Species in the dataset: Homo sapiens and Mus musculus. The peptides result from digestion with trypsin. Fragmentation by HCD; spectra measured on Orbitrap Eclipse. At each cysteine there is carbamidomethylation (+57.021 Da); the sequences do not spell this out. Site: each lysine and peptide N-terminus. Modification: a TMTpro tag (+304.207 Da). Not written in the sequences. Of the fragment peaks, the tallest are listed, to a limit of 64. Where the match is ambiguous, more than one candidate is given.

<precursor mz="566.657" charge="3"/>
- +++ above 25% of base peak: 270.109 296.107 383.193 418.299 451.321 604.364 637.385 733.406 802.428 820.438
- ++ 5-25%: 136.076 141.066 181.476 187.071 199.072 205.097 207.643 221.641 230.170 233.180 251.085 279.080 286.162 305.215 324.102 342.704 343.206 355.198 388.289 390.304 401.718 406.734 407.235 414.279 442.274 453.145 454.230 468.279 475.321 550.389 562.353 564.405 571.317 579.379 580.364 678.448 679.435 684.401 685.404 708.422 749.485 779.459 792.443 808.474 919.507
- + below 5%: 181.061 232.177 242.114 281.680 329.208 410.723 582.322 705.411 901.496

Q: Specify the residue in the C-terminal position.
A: K = lysine.

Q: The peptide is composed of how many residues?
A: It contains 11 residues.

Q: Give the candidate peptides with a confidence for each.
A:
#1 IGEESVAAGEK [99%]

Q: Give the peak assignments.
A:
* 451.321 = y1 +K
* 580.364 = y2 +E
* 637.385 = y3 +G
* 708.422 = y4 +A
* 779.459 = y5 +A
* 418.299 = b1 +I
* 475.321 = b2 +G
* 604.364 = b3 +E
* 733.406 = b4 +E
* 820.438 = b5 +S
* 919.507 = b6 +V
* 562.353 = y2-H2O
* 281.680 = y2-H2O++
* 802.428 = b5-H2O
* 901.496 = b6-H2O
* 390.304 = a1
* 705.411 = a4
* 792.443 = a5
* 187.071 = internal-GE
* 305.215 = intact tag

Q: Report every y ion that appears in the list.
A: y1, y2, y3, y4 and y5.

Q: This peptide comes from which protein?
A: Inositol monophosphatase 1 (IMPA1, P29218, Homo sapiens), residues 68 to 78; number of other genes with the same peptide: 1.

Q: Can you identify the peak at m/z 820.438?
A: Peak m/z 820.438 -> b5: the first 5 residues (IGEES), charge 1+.

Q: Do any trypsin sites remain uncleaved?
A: No site was missed.